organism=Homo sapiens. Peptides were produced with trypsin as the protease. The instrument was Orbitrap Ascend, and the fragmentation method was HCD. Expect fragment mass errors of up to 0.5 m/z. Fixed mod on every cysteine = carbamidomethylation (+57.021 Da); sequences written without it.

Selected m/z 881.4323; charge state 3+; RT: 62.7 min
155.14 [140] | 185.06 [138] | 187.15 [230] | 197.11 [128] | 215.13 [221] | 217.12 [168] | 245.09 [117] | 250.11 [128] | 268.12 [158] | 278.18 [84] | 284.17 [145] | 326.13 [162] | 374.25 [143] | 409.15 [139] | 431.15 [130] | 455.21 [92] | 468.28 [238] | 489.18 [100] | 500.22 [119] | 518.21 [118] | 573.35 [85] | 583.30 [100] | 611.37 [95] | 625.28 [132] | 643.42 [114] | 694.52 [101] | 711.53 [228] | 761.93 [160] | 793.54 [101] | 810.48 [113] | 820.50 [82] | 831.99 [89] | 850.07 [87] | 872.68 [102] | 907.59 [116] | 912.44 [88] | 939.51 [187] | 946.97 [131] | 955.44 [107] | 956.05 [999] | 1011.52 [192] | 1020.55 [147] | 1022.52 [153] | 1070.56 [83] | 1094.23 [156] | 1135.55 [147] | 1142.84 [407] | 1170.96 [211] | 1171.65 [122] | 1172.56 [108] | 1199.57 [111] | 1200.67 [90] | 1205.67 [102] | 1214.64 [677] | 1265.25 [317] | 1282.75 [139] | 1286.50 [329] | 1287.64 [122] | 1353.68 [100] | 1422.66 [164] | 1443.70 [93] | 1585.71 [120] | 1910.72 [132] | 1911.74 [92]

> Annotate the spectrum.
y_1+ +K[Label:13C(6)15N(2)]: 155.14
y_2+ +L: 268.12
y_4+ +AE: 468.28
y_5+ +D: 583.30
y_7+ +VQ: 810.48
y_8+ +E: 939.51
y_9+ +M: 1070.56
y_10+ +E: 1199.57
y_11+ +S: 1286.50
y_12+ +K[Label:13C(6)15N(2)]: 1422.66
y_13+ +Y: 1585.71
y_13++: 793.54
y_14++ +L: 850.07
y_15++ +D: 907.59
y_16++ +P: 956.05
y_17++ +E: 1020.55
y_18++ +F: 1094.23
y_19++ +P: 1142.84
y_20++ +G: 1170.96
y_21++ +S: 1214.64
y_22++ +T: 1265.25
b_2+ +IT: 215.13
b_13+: 1443.70
y_2-H2O+: 250.11
y_16-H2O++: 946.97
y_17-H2O++: 1011.52
y_21-H2O++: 1205.67
b_2-H2O+: 197.11
b_3-H2O+: 284.17
a_2+: 187.15
y_10+ M+1: 1200.67
y_11+ M+1: 1287.64

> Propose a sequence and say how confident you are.
ITSGPFEPDLYK[Label:13C(6)15N(2)]SEMEVQDAELK[Label:13C(6)15N(2)]
P(correct): 99%

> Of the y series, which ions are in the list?
y1, y2, y4, y5, y7, y8, y9, y10, y11, y12, y13, y14, y15, y16, y17, y18, y19, y20, y21 and y22.

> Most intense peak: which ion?
The peak at m/z 956.05 is assigned to y_16++, which represents the last 16 residues (PDLYKSEMEVQDAELK), charge 2+.

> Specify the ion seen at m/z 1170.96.
Identity of m/z 1170.96: y_20++ - the last 20 residues (GPFEPDLYKSEMEVQDAELK), charge 2+.

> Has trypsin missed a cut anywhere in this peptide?
None.